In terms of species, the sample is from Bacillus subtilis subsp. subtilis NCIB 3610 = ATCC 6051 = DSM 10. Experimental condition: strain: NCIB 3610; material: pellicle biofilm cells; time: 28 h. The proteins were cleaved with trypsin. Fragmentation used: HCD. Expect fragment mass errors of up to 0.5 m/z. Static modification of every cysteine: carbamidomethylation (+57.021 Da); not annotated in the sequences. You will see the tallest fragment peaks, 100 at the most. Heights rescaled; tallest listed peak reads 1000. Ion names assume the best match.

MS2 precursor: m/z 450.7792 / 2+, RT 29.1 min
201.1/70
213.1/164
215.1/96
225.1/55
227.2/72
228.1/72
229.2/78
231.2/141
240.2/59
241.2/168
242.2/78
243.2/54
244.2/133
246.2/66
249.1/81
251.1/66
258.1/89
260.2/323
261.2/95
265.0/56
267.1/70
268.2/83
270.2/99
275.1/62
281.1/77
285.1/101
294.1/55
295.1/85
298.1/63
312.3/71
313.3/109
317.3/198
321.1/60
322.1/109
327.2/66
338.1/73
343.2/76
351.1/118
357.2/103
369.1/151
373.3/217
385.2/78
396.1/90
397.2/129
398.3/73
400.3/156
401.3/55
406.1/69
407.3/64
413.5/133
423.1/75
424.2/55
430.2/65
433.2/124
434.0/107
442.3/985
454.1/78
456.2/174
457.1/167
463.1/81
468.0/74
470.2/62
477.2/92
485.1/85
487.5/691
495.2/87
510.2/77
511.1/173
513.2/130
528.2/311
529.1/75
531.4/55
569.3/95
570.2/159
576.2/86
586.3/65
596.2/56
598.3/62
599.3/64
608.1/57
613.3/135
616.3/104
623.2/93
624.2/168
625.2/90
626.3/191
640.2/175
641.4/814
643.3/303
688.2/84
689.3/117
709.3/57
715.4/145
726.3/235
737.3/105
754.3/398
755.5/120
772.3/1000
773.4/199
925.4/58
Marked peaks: {"772.3": "y7", "641.4": "b6", "754.3": "b7", "260.2": "y2", "528.2": "b5", "373.3": "y3", "773.4": "y7 iso1", "715.4": "y6", "737.3": "b7-NH3", "616.3": "y5", "285.1": "b3", "268.2": "b3-NH3", "385.2": "a4", "510.2": "b5-H2O", "529.1": "b5 iso1", "267.1": "b3-H2O", "599.3": "y5-NH3", "470.2": "y4-H2O", "598.3": "y5-H2O"}
Top candidate: KGVQDLLK (confident, 99%)
Chemical formula: C40H73N11O12
Monoisotopic mass: 899.5440 Da
Share of listed intensity explained: 31%
Cleavages seen: 6 of 7
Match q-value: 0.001
From protein: Putative endonuclease MutS2 (mutSB, P94545)
Location: 752-759
Observed mass: 899.544 Da
Order not fixed by the main ion series: Q4-D5